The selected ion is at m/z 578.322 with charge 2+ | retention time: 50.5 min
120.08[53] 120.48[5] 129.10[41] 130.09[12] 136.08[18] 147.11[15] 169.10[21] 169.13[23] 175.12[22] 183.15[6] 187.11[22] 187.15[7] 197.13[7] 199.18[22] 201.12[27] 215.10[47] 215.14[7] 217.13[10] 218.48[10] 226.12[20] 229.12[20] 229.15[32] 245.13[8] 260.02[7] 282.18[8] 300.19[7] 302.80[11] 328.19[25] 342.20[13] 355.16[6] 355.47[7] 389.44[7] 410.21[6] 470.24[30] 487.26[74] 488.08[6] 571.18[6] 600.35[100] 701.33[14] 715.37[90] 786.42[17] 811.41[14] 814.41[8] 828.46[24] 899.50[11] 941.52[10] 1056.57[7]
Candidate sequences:
* VDLIDLPQSR: 0.99
Mods: none
Molecular formula: C50H86N14O17
Intensity explained: 55%
Bonds covered: 7 of 9
Protein match: Alpha-1,2-mannosidase, putative subfamily (AFUA_6G13760, Q4WLF0)
Location: 180-189
Termini: one end was not made by the enzyme
Order not fixed by the main ion series: P7-S9
Interpreted peaks: 175.12 (y1) | 187.11 (a2) | 201.12 (internal DL-CO) | 215.10 (b2) | 226.12 (internal PQ) | 229.12 (internal DL) | 300.19 (a3) | 328.19 (b3) | 342.20 (internal DLI) | 470.24 (y4-NH3) | 487.26 (y4) | 600.35 (y5) | 715.37 (y6) | 828.46 (y7) | 1056.57 (y9)

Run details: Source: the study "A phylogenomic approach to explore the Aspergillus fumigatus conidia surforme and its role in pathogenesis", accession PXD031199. Trypsin shaving of the conidial surface of four Aspergillus species (A. fumigatus, A. fischeri, A. oerlinghausenensis, A. lentulus) in resting and swollen (4 h germinated) conidia. The aim is to find surface proteins unique to A. fumigatus. Three biological replicates per species. Sample conditions: material: conidial surface peptides (trypsin shaving); medium: potato dextrose agar. Protease: trypsin. Run on Q Exactive HF.